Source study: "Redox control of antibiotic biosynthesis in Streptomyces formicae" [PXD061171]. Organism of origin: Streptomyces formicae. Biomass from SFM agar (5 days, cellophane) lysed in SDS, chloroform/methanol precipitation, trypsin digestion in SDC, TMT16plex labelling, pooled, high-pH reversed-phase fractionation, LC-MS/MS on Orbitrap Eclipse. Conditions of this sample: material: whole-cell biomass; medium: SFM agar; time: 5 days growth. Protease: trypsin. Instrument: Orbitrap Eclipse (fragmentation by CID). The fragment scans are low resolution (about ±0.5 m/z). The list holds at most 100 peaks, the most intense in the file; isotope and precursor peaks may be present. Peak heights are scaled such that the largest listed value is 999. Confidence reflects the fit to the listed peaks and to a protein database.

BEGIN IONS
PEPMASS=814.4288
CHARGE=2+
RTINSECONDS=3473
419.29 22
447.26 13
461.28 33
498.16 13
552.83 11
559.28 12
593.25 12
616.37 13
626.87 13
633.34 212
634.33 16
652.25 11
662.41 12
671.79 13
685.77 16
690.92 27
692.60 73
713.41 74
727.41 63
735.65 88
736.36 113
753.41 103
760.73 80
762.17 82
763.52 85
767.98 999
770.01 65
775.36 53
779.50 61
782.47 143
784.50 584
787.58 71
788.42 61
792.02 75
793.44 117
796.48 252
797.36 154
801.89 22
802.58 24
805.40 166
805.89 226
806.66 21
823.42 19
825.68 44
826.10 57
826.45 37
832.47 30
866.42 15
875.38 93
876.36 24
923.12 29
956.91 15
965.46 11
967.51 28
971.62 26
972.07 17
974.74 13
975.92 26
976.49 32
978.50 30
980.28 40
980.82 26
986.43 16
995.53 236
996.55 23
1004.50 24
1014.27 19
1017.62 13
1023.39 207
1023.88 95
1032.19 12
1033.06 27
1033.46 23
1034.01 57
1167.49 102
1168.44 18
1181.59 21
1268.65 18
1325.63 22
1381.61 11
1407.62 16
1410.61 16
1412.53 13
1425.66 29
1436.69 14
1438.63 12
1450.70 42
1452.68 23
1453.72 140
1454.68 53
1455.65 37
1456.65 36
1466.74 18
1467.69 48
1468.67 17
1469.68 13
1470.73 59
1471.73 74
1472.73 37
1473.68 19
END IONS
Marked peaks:
* 995.53 = b5
* 633.34 = y5
* 805.40 = p-H2O²⁺
* 1453.72 = b9
* 736.36 = b3-NH3
* 753.41 = b3
* 1167.49 = y9
* 875.38 = y7
* 762.17 = y6
* 1454.68 = b9 isotope
* 461.28 = b1
* 978.50 = b5-NH3
* 967.51 = a5
* 876.36 = y7 isotope
* 1004.50 = y8
* 996.55 = b5 isotope
* 1325.63 = b8
* 1181.59 = b6
* 1268.65 = b7
* 1168.44 = y9 isotope
* 634.33 = y5 isotope
* 447.26 = y4
Possible peptides:
#1 (+304.21)-RYELEWSGQR | 99%
Formula: C66[13C]7H111N19[15N]2O21
Monoisotopic mass: 1626.8439 Da
Precursor mass error: -0.5 ppm
Share of listed intensity explained: 24%
Bonds covered: 9 of 9
Protein match: Uncharacterized protein (KY5_6033, A0A291QH70)
Protein's organism: Streptomyces formicae
Observed mass: 1626.843 Da